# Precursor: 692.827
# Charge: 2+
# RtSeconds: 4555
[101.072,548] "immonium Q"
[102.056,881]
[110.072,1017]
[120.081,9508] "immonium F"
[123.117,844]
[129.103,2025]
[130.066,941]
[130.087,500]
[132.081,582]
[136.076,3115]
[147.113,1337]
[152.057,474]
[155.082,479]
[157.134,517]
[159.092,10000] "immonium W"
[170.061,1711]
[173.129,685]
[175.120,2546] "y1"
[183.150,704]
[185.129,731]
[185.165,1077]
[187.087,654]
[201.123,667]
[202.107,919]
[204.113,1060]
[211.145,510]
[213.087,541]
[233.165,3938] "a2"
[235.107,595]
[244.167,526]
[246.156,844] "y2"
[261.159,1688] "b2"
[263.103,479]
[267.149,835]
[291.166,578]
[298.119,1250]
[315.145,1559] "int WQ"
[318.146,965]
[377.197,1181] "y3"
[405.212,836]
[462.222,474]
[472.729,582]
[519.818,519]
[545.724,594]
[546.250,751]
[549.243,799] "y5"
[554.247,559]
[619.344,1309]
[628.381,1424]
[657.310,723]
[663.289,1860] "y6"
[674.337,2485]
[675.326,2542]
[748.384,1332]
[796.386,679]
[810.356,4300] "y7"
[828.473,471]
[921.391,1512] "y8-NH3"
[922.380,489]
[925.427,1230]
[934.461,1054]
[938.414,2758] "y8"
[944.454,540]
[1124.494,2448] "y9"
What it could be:
1. FLWQFNGDMAR | 99%
Modifications: none
Matched intensity: 50%
Protein match: Uncharacterized protein (Esi_0231_0015, D7FSC2)
Taxon: Ectocarpus siliculosus
Order not shown by the fragments: F1-L2, G7-D8

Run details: The sample material stems from Ectocarpus siliculosus. Digest: trypsin. Instrument: Q Exactive HF-X, HCD.